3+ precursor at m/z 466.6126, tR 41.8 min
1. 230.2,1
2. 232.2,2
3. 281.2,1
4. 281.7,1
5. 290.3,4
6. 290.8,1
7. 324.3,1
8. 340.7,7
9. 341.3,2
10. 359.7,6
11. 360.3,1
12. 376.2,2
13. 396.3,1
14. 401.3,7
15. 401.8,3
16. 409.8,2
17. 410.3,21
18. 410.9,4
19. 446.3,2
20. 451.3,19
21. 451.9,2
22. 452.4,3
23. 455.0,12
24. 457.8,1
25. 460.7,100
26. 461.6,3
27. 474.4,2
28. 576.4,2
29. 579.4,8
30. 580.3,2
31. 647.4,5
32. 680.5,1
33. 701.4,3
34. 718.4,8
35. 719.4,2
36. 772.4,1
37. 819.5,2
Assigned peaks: 290.3 [y2 2+], 340.7 [y3 2+], 359.7 [b5 2+], 401.3 [b6-H2O 2+], 410.3 [b6 2+], 451.3 [y1], 460.7 [precursor-H2O 3+], 576.4 [b3], 579.4 [y2], 580.3 [y2 iso1], 647.4 [b4], 718.4 [b5], 719.4 [b5 iso1], 819.5 [b6]
Best match: [TMTpro]-EAAAATQK[TMTpro] (firm)
Molecular formula: C48[13C]14H106N12[15N]4O19
Mass error: -0.8 ppm
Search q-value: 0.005
Protein: Plectin (PLEC, Q15149)
Position in protein: 1879-1886
Organism: Homo sapiens
Stretches of unproven order: E1-A3

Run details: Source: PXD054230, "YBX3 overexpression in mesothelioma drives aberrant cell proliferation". Taxon: Homo sapiens. Experimental condition: material: cultured cells; extract: OOPS interface (RNA-bound proteins); mixed conditions: mesothelioma patient-derived cell lines 7T, 8T, 13T and healthy primary control cells. Enzyme used for proteolysis: trypsin. Instrument: Orbitrap Fusion Lumos, CID. Fragment tolerance: 0.5 m/z.